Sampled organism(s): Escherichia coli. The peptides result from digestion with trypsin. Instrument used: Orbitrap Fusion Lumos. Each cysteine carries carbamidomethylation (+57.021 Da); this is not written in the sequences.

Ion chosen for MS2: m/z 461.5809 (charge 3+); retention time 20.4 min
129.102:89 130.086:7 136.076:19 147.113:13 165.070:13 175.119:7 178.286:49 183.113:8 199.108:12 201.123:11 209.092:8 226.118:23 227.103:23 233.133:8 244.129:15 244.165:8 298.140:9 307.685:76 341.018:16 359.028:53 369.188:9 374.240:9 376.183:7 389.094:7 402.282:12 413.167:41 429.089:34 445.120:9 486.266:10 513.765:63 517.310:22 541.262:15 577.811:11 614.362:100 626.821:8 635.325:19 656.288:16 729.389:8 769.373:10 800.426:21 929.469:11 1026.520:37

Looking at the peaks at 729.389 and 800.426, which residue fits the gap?
Taking the difference yields 71.037, in agreement with alanine (A), residue mass 71.037.

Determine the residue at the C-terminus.
Lysine, i.e. K.

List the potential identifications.
IDKPEADPDRVK - 0.99

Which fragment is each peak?
  129.102 y1-H2O
  130.086 y1-NH3
  147.113 y1
  199.108 int. PE-CO
  201.123 a2
  209.092 int. PE-H2O
  227.103 int. PE
  244.129 int. DK
  298.140 int. PEA
  307.685 y5²⁺
  369.188 int. PDR
  376.183 b7-H2O²⁺
  402.282 y3
  413.167 int. PEAD
  513.765 y9²⁺
  517.310 y4
  577.811 y10²⁺
  614.362 y5
  635.325 y11²⁺
  729.389 y6
  769.373 b7
  800.426 y7
  929.469 y8
  1026.520 y9

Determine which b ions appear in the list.
b7.

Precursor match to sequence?
With a calculated m/z of 461.5807, the error comes to +0.5 ppm.